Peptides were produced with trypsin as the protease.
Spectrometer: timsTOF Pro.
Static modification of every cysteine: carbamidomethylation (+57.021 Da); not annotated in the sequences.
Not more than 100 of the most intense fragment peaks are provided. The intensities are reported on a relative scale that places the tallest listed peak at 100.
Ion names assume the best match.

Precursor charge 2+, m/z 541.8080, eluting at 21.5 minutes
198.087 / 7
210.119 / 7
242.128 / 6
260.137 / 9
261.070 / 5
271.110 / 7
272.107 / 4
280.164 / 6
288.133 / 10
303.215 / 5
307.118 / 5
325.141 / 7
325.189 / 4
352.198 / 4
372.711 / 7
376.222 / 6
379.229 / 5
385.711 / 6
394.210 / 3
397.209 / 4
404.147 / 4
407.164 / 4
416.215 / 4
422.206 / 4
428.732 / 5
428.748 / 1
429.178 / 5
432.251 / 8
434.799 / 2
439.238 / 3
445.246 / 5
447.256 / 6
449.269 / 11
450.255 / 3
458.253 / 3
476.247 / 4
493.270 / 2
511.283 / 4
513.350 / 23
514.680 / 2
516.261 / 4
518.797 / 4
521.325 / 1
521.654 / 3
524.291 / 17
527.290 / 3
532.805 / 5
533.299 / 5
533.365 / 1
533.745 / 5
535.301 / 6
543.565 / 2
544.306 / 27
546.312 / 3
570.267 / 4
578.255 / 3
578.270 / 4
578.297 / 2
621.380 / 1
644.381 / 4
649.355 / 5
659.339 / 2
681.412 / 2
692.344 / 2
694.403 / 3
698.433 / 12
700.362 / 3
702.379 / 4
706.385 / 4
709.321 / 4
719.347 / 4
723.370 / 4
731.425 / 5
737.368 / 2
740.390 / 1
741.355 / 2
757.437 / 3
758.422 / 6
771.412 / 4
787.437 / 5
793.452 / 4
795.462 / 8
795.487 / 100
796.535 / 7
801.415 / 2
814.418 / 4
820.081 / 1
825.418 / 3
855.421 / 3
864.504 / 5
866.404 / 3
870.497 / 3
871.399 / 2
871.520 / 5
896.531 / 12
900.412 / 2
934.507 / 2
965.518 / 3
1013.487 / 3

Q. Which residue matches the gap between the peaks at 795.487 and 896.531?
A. The spacing of 101.044 matches threonine (T), whose residue mass is 101.048.

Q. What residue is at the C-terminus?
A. Arginine, symbol R.

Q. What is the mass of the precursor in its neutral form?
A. Multiplying (m/z − 1.00728) by 2 gives a neutral mass of 1081.601 Da.

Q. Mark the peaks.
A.
303.215 → y2
513.350 → y4
698.433 → y6
795.487 → y7
896.531 → y8
288.133 → b2
570.267 → b5
681.412 → y6-NH3
260.137 → a2
532.805 → p-H2O^2+
533.299 → p-NH3^2+

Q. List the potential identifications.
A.
1. WTPGQPLKR 0.99